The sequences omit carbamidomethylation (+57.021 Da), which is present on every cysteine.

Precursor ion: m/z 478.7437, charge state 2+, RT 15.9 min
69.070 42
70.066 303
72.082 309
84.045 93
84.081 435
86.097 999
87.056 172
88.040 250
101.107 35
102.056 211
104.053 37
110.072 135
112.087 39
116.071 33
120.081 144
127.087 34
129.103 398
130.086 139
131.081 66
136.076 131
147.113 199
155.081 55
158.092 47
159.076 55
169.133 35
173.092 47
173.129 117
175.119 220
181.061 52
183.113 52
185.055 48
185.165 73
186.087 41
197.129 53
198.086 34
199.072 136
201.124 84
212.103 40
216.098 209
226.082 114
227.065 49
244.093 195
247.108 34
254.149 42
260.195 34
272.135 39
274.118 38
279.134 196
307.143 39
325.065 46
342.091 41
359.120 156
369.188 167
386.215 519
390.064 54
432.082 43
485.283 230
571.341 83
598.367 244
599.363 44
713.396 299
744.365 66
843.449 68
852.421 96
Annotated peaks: y1 +R = 175.119; y3 +PN = 386.215; y4 +V = 485.283; y5 +I = 598.367; y6 +D = 713.396; b2 +NE = 244.093; b3 +D = 359.120; y1-NH3 = 158.092; y2-NH3 = 272.135; y3-NH3 = 369.188; b2-H2O = 226.082; b2-NH3 = 227.065; b3-NH3 = 342.091; a1 = 87.056; a2 = 216.098; int VP-CO = 169.133; int VP = 197.129; int PN = 212.103; immonium P = 70.066; immonium V = 72.082; immonium E-H2O = 84.045; immonium L/I = 86.097; immonium D = 88.040; immonium E = 102.056; immonium R-NH3 = 112.087
Putative peptide: NEDIVPNR
Est. probability: 0.99
Molecular formula: C39H65N13O15 | Monoisotopic mass: 955.4723 Da | Error: +0.6 ppm | Matched intensity: 59% | Cleavages seen: 5 of 7 | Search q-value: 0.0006 | Taxon: Plasmodium falciparum | Measured neutral mass: 955.473 Da | Stretches of unproven order: N1-E2, P6-N7

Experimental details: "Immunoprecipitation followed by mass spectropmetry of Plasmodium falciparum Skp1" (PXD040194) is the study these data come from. The sample analysed here came from Plasmodium falciparum 3D7. Proteolysis: trypsin. How were the spectra acquired? On Q Exactive HF, using HCD.